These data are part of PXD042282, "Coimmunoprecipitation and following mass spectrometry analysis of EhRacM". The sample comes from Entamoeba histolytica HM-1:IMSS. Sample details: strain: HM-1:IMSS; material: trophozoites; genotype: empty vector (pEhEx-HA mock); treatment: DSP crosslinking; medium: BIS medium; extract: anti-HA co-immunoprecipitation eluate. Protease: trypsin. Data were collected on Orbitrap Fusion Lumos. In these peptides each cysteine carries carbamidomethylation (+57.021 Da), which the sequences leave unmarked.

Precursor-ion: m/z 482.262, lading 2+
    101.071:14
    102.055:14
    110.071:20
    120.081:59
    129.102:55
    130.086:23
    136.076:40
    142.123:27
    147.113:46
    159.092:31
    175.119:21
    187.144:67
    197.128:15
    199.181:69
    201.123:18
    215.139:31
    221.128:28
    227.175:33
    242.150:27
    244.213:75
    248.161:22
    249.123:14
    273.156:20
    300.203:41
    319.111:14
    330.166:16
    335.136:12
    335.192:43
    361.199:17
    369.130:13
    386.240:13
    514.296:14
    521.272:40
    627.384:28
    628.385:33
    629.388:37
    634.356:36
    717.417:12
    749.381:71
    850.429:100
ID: ITDIWSTK (confidence 99%)
Mods: none
Calculated mass: 962.5073 Da
Explained intensity: 45%
Source protein: Dedicator of cytokinesis protein (EHI_151250, C4LSG8)
Residues: 1196-1203
Organism: Entamoeba histolytica
Measured neutral mass: 962.509 Da
Order taken from the database: none
Marked peaks:
| m/z | ion |
|---|---|
| 129.102 | y1-H2O |
| 130.086 | y1-NH3 |
| 147.113 | y1 |
| 159.092 | imm(W) |
| 187.144 | a2 |
| 197.128 | b2-H2O |
| 215.139 | b2 |
| 248.161 | y2 |
| 330.166 | b3 |
| 335.192 | y3 |
| 521.272 | y4 |
| 634.356 | y5 |
| 749.381 | y6 |
| 850.429 | y7 |